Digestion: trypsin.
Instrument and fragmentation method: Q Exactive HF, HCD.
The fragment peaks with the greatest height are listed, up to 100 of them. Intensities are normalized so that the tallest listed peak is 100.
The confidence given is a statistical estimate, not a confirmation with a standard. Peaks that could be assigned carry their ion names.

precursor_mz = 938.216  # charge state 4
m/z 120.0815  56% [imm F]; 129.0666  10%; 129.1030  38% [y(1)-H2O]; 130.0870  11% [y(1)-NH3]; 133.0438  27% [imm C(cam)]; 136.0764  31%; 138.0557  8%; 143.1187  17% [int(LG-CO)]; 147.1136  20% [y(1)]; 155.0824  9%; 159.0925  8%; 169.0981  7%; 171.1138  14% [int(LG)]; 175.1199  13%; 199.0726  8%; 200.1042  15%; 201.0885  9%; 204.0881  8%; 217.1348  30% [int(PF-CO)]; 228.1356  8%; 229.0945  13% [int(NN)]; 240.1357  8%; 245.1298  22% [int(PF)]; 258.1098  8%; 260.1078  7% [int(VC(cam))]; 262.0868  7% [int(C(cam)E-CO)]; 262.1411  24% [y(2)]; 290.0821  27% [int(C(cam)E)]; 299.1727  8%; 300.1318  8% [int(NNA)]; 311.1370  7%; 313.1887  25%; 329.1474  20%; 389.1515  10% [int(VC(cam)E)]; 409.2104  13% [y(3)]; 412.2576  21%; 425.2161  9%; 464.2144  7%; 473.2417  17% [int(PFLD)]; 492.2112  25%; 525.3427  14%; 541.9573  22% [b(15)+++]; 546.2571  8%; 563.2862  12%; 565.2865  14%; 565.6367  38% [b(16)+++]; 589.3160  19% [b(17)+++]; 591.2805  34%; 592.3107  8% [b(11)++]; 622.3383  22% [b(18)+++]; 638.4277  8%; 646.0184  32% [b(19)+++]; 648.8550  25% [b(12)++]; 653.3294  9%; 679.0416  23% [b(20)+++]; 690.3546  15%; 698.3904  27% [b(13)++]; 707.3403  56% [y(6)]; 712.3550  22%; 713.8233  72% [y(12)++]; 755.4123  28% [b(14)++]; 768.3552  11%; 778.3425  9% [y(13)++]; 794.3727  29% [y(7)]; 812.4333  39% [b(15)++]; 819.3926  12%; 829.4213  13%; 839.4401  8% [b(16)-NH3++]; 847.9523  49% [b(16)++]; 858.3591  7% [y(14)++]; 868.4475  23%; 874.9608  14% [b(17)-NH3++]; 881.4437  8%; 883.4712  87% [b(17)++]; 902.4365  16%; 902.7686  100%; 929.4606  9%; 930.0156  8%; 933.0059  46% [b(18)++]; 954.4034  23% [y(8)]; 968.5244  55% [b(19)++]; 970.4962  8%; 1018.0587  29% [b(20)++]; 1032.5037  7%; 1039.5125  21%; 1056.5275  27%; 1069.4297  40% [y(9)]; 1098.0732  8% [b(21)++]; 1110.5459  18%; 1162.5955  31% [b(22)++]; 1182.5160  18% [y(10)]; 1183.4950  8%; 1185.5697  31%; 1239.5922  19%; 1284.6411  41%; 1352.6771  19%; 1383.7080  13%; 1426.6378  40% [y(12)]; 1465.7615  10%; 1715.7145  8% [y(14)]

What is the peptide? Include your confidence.
KVVESLGHFDALVNNAAVAVC(cam)EPFLDC(cam)SPSNFDK - firm, 99%
Further peaks fit a co-eluting peptide: IAQVILEATGLDVESYR/2 at m/z 939.02, with y(1) = 175.12, b(3) = 313.19, b(4) = 412.26, y(3) = 425.22, b(5) = 525.34, b(6) = 638.43, y(5) = 653.33, y(6) = 768.36, y(7) = 881.44, y(9) = 1039.51, y(10) = 1110.55, y(11) = 1239.59, y(12) = 1352.68, y(13) = 1465.76